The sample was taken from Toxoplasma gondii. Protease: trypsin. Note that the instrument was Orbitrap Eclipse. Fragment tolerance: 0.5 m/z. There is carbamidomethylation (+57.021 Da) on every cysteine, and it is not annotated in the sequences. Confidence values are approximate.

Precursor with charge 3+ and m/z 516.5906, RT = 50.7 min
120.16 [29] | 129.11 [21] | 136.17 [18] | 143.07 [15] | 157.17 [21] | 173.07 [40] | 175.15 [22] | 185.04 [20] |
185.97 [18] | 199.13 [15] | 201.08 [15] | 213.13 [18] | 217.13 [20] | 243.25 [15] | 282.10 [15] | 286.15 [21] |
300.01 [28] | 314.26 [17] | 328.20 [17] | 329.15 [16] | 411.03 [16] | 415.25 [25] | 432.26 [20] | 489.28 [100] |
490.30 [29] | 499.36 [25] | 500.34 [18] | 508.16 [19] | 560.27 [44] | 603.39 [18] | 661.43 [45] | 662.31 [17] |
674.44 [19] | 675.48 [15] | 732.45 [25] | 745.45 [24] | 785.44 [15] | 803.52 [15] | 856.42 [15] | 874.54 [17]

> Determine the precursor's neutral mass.
1546.750 Da, the result of (m/z minus 1.00728) times 3.

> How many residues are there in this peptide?
It contains 19 residues.

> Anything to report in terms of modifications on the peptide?
No.

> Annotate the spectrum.
175.15 [y1], 432.26 [y4], 489.28 [y5], 560.27 [y6], 661.43 [y7], 732.45 [y8], 803.52 [y9], 874.54 [y10], 243.25 [b4], 314.26 [b5], 674.44 [b9], 745.45 [b10], 157.17 [y1-H2O], 415.25 [y4-NH3], 286.15 [y2-H2O or a5], 120.16 [imm F], 490.30 [y5 isotope], 662.31 [y7 isotope]

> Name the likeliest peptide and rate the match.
{"GGAGAAAAFAAATAGGAER": "99%"}

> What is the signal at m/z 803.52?
At m/z 803.52: y9, corresponding to the last 9 residues (AATAGGAER), charge 1+.

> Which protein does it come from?
Myosin J (TGME49_257470, A0A125YHI7), residues 953 to 971.